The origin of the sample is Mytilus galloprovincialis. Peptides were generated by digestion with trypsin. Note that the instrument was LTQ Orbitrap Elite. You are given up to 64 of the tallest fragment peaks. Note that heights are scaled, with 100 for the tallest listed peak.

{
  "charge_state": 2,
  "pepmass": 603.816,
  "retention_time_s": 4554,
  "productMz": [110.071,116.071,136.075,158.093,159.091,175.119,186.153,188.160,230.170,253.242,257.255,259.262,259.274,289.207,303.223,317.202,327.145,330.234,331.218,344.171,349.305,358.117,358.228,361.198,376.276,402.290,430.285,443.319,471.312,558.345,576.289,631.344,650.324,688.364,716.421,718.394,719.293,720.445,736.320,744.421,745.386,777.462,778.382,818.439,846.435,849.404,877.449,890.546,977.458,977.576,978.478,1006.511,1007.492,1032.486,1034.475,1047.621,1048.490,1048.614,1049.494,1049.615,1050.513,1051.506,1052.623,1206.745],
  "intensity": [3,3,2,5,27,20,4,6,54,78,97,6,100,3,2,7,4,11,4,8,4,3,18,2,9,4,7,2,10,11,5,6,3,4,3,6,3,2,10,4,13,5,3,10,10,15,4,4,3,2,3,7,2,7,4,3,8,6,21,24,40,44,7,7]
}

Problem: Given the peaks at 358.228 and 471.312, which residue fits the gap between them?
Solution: The step is 113.084; leucine or isoleucine (L/I) has residue mass 113.084 and matches it.

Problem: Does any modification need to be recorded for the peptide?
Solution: Yes, specifically a TMT 6/10/11-plex tag on the N-terminus and carbamidomethylation on C3.

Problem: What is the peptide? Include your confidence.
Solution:
1) (+229.16)-QIC(+57.02)GGTWR 99%

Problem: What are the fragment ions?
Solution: 158.093 -> y1-NH3, 159.091 -> imm. W, 175.119 -> y1, 230.170 -> tag ion, 330.234 -> a1, 344.171 -> y2-NH3, 358.228 -> b1, 361.198 -> y2, 443.319 -> a2, 471.312 -> b2, 576.289 -> y5, 631.344 -> b3, 688.364 -> b4, 719.293 -> y6-NH3, 736.320 -> y6, 745.386 -> b5, 818.439 -> a6, 846.435 -> b6, 849.404 -> y7